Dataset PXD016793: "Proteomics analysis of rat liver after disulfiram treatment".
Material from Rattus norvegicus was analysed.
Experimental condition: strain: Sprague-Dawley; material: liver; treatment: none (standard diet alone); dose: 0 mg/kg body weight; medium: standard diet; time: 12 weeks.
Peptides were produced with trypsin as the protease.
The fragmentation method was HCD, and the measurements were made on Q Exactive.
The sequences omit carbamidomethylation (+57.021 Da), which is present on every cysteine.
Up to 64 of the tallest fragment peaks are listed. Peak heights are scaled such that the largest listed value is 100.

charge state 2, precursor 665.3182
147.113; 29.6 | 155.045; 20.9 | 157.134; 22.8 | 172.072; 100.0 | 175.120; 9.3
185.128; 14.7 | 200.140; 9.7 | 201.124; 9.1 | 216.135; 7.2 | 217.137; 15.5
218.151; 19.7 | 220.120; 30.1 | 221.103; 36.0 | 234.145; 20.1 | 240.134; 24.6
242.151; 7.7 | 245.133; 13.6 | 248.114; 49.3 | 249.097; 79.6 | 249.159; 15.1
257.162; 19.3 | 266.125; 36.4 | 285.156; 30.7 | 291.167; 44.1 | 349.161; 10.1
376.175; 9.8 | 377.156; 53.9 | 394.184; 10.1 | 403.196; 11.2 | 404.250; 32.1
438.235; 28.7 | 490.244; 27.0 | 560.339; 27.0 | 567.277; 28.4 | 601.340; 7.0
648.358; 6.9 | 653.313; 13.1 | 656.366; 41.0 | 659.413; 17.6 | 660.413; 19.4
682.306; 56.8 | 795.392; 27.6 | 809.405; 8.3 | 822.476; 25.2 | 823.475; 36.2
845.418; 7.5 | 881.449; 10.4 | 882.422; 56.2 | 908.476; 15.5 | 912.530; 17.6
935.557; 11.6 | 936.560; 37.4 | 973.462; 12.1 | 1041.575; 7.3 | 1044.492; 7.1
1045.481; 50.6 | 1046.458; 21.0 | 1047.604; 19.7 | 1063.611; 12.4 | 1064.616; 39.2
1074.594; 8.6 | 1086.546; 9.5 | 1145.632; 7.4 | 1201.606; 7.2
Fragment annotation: b2+ = 172.072; y6+ = 682.306; y8+ = 882.422; y9+ = 1045.481; b3+ = 285.156; y1+ = 147.113; y4+ = 438.235; y5+ = 567.277; y7+ = 795.392; b2-NH3+ = 155.045; y2+ = 218.151; a3+ = 257.162; y2-H2O+ = 200.140; y2-NH3+ = 201.124
Best match: GNIYSIN(+0.98)EGYAK - 0.99
Formula: C59H88N14O21 | Calculated mass: 1328.6248 Da | Error: -2.3 ppm | Explained intensity: 32% | Backbone bonds with an ion: 9 of 11 | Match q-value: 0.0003 | Source protein: Fructose-1,6-bisphosphatase 1 (Fbp1, P19112) | Measured neutral mass: 1328.622 Da | Order taken from the database: G1-N2, G9-Y10